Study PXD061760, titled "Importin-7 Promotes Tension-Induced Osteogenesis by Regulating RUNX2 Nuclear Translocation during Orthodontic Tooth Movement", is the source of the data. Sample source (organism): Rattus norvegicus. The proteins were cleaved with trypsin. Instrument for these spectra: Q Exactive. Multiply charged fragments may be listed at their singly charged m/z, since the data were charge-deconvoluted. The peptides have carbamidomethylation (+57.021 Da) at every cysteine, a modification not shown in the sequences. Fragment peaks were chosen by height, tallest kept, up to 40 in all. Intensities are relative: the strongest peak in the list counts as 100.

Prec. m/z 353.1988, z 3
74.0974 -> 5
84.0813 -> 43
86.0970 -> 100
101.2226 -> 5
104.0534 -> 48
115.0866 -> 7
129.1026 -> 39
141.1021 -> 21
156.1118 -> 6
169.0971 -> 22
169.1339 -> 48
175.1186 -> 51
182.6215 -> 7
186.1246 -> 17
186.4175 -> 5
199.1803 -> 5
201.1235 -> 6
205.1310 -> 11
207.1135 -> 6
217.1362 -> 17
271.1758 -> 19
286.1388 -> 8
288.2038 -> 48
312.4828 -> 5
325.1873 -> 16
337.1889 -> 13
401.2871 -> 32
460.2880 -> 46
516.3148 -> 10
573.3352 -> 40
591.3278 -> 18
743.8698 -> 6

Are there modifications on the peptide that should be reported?
No.

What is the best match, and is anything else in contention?
GKPAMGDIIR [0.99]

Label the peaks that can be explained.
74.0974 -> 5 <?>
84.0813 -> 43 <imm. K-NH3>
86.0970 -> 100 <imm. L/I>
101.2226 -> 5 <?>
104.0534 -> 48 <imm. M>
115.0866 -> 7 <?>
129.1026 -> 39 <?>
141.1021 -> 21 <?>
156.1118 -> 6 <?>
169.0971 -> 22 <b2-NH3>
169.1339 -> 48 <?>
175.1186 -> 51 <y1>
182.6215 -> 7 <?>
186.1246 -> 17 <b2>
186.4175 -> 5 <?>
199.1803 -> 5 <?>
201.1235 -> 6 <?>
205.1310 -> 11 <?>
207.1135 -> 6 <?>
217.1362 -> 17 <?>
271.1758 -> 19 <y2-NH3>
286.1388 -> 8 <internal GDI>
288.2038 -> 48 <y2>
312.4828 -> 5 <?>
325.1873 -> 16 <?>
337.1889 -> 13 <b4-NH3>
401.2871 -> 32 <y3>
460.2880 -> 46 <?>
516.3148 -> 10 <y4>
573.3352 -> 40 <y5>
591.3278 -> 18 <?>
743.8698 -> 6 <?>

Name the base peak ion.
At m/z 86.0970: imm. L/I, corresponding to the immonium ion of leucine or isoleucine.